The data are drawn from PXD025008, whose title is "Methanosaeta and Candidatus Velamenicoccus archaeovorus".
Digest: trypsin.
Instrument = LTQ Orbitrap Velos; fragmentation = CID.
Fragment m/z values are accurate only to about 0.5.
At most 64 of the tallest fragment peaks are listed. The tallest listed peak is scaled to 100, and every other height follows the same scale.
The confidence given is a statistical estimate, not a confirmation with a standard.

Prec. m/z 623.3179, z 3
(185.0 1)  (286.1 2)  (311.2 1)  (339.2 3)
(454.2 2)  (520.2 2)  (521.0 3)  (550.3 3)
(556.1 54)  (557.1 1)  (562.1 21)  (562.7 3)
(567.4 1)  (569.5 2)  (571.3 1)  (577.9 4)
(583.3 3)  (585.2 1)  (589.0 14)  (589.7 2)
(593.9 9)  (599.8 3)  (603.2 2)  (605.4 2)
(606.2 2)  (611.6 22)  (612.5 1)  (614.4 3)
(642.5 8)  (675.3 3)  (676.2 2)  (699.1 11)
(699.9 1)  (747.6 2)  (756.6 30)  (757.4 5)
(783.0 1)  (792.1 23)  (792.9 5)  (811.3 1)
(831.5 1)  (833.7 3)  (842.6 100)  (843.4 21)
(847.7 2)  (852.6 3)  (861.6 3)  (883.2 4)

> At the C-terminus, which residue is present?
Lysine (K).

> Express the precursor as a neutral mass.
1866.932 Da [(m/z − 1.00728) × 3].

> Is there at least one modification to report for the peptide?
Negative.

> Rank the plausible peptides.
ALTADLEDNEEAKHIAK (prob. 99%)

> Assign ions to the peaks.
{"577.9": "y10^2", "642.5": "y11^2", "699.1": "y12^2", "756.6": "y13^2", "792.1": "y14^2", "842.6": "y15^2", "562.1": "y15^3", "599.8": "y16^3", "861.6": "b16^2", "556.1": "y15-H2O^3", "339.2": "b4-H2O", "852.6": "b16-H2O^2"}

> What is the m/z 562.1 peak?
m/z 562.1 is assigned as y15^3, that is, the last 15 residues (TADLEDNEEAKHIAK), charge 3+.

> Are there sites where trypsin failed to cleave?
The enzyme failed to cut after K13, giving a count of 1.

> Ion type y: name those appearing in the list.
y10, y11, y12, y13, y14, y15 and y16.

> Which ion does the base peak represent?
m/z 842.6 corresponds to y15^2, i.e. the last 15 residues (TADLEDNEEAKHIAK), charge 2+.